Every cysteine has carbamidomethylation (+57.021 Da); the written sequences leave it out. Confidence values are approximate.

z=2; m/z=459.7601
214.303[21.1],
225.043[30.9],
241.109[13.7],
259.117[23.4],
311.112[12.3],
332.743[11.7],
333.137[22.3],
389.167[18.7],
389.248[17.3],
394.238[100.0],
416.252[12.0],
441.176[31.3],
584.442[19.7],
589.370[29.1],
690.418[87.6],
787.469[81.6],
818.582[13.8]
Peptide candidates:
- MPTK(+72.02)TLR	highly likely, 90%
Modified residues: lactylation on K4 | Elemental formula: C39H71N11O12S | Theoretical neutral mass: 917.5004 Da | Explained intensity: 58% | Bonds covered: 4 of 6 | From protein: Small ribosomal subunit protein uS10 (RPS20, P60866) | Neutral mass: 917.506 Da | Order taken from the database: T5-R7
Ion assignments: {"389.248": "y3", "394.238": "y6++", "589.370": "y4", "690.418": "y5", "787.469": "y6"}

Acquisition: The analysed material came from Homo sapiens. Sample details: strain: HepG2; material: cells; health: hepatoblastoma; genotype: SIRT1 knockout; extract: lysine lactylation peptide enrichment (pan anti-Kla). Enzymatic digestion was performed using trypsin. Instrument: Q Exactive HF (fragmentation by HCD).